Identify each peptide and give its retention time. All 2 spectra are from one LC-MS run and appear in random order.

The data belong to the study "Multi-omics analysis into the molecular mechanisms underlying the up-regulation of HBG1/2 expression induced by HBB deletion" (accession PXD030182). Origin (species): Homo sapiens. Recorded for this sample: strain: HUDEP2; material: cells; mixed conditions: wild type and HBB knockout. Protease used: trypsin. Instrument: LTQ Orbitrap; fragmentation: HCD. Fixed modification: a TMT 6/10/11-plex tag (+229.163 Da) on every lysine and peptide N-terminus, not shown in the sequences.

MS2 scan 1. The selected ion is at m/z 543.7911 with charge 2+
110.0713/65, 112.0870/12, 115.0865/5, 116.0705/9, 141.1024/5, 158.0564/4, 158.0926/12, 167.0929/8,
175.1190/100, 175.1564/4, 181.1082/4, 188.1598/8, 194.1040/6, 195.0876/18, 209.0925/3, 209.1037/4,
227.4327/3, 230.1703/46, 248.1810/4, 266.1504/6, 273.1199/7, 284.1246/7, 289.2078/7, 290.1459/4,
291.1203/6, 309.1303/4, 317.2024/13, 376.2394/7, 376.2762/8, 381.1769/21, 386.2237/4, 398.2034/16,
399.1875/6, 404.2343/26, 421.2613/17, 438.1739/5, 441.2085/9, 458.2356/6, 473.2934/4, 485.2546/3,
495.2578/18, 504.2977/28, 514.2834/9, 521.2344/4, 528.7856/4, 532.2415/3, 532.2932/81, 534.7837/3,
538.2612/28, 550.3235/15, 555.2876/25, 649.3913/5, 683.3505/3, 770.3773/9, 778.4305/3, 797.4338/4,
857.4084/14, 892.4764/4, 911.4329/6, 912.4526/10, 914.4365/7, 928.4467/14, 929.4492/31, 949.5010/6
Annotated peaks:
m/z 175.12: y_1
m/z 290.15: y_2
m/z 458.24: y_4
m/z 555.29: y_5
m/z 683.35: y_6
m/z 770.38: y_7
m/z 317.20: b_1
m/z 404.23: b_2
m/z 532.29: b_3
m/z 797.43: b_6
m/z 158.09: y_1-NH3
m/z 273.12: y_2-NH3
m/z 441.21: y_4-NH3
m/z 538.26: y_5-NH3
m/z 386.22: b_2-H2O
m/z 514.28: b_3-H2O
m/z 289.21: a_1
m/z 376.24: a_2
m/z 504.30: a_3
m/z 534.78: parent-H2O^2
m/z 266.15: int. PPA
m/z 284.12: int. PAD
m/z 381.18: int. PPAD
m/z 112.09: imm. R-NH3
m/z 230.17: cleaved tag
Top candidate: SSQPPADR [99%]
Elution time: 16.2 minutes

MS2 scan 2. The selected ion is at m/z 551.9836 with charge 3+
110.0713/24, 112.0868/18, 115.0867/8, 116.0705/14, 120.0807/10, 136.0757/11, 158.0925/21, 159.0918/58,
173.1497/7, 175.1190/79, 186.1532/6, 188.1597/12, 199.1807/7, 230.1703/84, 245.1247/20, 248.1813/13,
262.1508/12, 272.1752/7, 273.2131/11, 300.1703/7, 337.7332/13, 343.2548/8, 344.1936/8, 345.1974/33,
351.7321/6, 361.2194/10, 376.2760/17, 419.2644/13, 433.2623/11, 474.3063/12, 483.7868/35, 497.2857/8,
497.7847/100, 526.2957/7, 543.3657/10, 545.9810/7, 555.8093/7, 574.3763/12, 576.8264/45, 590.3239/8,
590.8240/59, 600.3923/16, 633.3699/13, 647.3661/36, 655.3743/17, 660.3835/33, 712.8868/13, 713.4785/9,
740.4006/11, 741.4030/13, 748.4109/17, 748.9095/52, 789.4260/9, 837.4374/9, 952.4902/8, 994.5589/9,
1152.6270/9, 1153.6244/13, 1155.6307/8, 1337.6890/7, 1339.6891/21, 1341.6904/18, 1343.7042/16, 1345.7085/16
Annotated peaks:
m/z 175.12: y_1
m/z 262.15: y_2
m/z 361.22: y_3
m/z 474.31: y_4
m/z 660.38: y_5
m/z 789.43: y_6
m/z 952.49: y_7
m/z 655.37: y_8^2
m/z 345.20: b_1
m/z 351.73: b_2^2
m/z 433.26: b_3^2
m/z 994.56: b_4
m/z 497.78: b_4^2
m/z 590.82: b_5^2
m/z 647.37: b_6^2
m/z 158.09: y_1-NH3
m/z 245.12: y_2-NH3
m/z 344.19: y_3-NH3
m/z 545.98: parent-H2O^3
m/z 272.18: int. WL-CO
m/z 300.17: int. WL
m/z 112.09: imm. R-NH3
m/z 136.08: imm. Y
m/z 159.09: imm. W
m/z 230.17: cleaved tag
Top candidate: DKYEWLVSR [99%]
Elution time: 76.3 minutes